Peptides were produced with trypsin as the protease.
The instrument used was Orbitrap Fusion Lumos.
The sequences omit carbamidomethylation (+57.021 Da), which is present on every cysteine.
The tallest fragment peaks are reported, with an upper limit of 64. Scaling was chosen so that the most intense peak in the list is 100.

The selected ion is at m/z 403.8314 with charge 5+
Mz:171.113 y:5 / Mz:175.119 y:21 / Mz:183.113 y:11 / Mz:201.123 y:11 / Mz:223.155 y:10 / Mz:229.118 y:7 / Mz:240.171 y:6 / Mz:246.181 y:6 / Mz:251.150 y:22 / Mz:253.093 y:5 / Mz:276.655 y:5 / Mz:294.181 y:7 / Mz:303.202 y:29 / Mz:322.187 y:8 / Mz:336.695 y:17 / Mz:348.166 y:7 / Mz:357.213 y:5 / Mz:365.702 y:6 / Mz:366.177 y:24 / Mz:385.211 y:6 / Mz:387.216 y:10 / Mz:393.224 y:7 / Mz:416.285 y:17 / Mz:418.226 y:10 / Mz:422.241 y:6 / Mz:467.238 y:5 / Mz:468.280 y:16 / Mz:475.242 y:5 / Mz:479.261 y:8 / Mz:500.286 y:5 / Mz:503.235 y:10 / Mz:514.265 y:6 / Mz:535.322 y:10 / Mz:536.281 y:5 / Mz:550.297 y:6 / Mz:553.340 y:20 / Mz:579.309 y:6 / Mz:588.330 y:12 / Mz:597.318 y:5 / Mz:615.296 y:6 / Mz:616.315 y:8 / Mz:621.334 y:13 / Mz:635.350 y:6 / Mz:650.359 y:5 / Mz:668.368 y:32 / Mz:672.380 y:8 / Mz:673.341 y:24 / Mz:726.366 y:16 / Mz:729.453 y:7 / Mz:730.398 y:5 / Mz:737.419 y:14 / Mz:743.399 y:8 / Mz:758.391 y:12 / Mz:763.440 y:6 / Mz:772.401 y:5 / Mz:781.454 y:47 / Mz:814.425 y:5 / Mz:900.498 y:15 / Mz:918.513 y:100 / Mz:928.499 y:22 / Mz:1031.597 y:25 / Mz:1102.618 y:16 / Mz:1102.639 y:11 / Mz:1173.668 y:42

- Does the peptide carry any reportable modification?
  Negative.

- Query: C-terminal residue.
  K = lysine.

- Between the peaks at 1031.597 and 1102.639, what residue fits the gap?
  Observed 71.042, residue mass 71.037, matched to alanine (A).

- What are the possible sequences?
  1) KKLDEEVAALHLDHLGVK	secure, 99%

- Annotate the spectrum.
  171.113 is int. VA; 201.123 is int. LD-CO; 223.155 is int. LH-CO; 229.118 is int. LD; 240.171 is b2-NH3; 246.181 is y2; 251.150 is int. LH; 253.093 is int. DH; 303.202 is y3; 322.187 is int. ALH; 357.213 is int. KLD; 366.177 is int. HLD; 393.224 is int. AALH; 416.285 is y4; 468.280 is b4-NH3; 479.261 is int. LHLD; 503.235 is int. HLDH; 553.340 is y5; 597.318 is b5-NH3; 650.359 is y6-H2O; 668.368 is y6; 672.380 is precursor^3; 726.366 is b6-NH3; 743.399 is b6; 763.440 is y7-H2O; 781.454 is y7; 814.425 is y15-H2O^2; 900.498 is y8-H2O; 918.513 is y8; 1031.597 is y9; 1102.639 is y10; 1173.668 is y11